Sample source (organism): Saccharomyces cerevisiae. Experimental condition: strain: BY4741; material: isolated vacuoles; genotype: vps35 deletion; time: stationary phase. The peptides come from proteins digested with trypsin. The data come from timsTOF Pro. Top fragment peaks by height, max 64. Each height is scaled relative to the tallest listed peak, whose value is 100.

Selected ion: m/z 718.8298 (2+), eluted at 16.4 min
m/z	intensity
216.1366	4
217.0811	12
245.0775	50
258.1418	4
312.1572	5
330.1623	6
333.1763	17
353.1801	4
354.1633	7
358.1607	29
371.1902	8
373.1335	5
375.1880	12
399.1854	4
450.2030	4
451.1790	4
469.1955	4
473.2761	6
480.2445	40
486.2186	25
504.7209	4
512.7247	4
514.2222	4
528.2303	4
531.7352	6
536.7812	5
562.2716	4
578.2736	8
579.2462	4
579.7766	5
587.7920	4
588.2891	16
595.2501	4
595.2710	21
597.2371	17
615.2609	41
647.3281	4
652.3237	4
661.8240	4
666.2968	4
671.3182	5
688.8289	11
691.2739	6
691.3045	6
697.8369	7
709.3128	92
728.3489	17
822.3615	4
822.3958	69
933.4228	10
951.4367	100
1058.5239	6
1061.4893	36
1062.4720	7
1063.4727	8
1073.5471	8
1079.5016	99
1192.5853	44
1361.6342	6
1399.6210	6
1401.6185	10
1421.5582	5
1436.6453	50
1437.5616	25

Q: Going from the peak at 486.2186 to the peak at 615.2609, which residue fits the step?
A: A residue mass of 129.0426, that of glutamate (E), matches the observed gap of 129.0423.

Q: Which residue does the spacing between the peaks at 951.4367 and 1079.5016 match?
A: The spacing of 128.0649 matches glutamine (Q), whose residue mass is 128.0586.

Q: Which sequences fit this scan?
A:
1. DELQELNDFGEK (0.99)

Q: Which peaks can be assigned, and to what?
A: [(333.1763, "y3 +GEK"), (480.2445, "y4 +F"), (595.2710, "y5 +D"), (709.3128, "y6 +N"), (822.3958, "y7 +L"), (951.4367, "y8 +E"), (1079.5016, "y9 +Q"), (1192.5853, "y10 +L"), (245.0775, "b2 +DE"), (358.1607, "b3 +L"), (486.2186, "b4 +Q"), (615.2609, "b5 +E"), (728.3489, "b6 +L"), (258.1418, "y2-H2O"), (691.3045, "y6-H2O"), (933.4228, "y8-H2O"), (1061.4893, "y9-H2O"), (1062.4720, "y9-NH3"), (531.7352, "y9-NH3++"), (587.7920, "y10-H2O++"), (469.1955, "b4-NH3"), (217.0811, "a2"), (330.1623, "a3"), (1436.6453, "prec"), (353.1801, "ELQ-H2O internal"), (371.1902, "ELQ internal"), (1063.4727, "y9-NH3 M+1")]